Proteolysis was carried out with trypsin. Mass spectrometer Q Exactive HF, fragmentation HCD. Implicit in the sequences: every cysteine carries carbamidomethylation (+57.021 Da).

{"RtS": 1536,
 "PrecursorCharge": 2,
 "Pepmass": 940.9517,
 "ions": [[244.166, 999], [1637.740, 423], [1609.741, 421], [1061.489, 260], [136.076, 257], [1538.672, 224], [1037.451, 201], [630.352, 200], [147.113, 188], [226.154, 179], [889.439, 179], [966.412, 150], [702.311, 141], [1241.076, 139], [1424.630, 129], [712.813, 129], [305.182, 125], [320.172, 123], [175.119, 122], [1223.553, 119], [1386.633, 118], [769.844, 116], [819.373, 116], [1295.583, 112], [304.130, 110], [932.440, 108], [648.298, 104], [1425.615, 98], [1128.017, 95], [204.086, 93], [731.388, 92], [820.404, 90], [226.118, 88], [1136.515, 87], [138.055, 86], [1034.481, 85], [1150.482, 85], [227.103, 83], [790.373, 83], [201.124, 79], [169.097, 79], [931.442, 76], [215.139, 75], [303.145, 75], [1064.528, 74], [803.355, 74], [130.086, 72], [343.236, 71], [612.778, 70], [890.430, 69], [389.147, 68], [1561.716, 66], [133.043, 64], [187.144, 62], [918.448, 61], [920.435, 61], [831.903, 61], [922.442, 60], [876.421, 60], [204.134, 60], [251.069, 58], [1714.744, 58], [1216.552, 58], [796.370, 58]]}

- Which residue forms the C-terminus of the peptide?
  Lysine (K)

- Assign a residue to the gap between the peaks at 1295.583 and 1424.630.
  Between the peaks lies a gap of 129.047, matching glutamate (E), for which the residue mass is 129.043.

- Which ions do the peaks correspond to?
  [(130.086, "y1-NH3"), (136.076, "imm. Y"), (147.113, "y1"), (169.097, "PA internal"), (226.118, "PAG internal"), (226.154, "y2-H2O"), (244.166, "y2"), (303.145, "b2-NH3"), (320.172, "b2"), (343.236, "y3"), (612.778, "b11++"), (648.298, "b12++"), (712.813, "b13++"), (769.844, "b14++"), (790.373, "b7"), (819.373, "b15++"), (889.439, "b8"), (932.440, "p-NH3++"), (1061.489, "b10"), (1295.583, "b12"), (1424.630, "b13"), (1538.672, "b14"), (1561.716, "y15"), (1609.741, "a15"), (1637.740, "b15")]

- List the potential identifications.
  #1 YRPAGNMVGDYAENVPK (prob. 99%)

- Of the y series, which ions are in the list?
  y1, y2, y3 and y15.

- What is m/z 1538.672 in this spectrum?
  m/z 1538.672 is assigned as b14, that is, the first 14 residues (YRPAGNMVGDYAEN), charge 1+.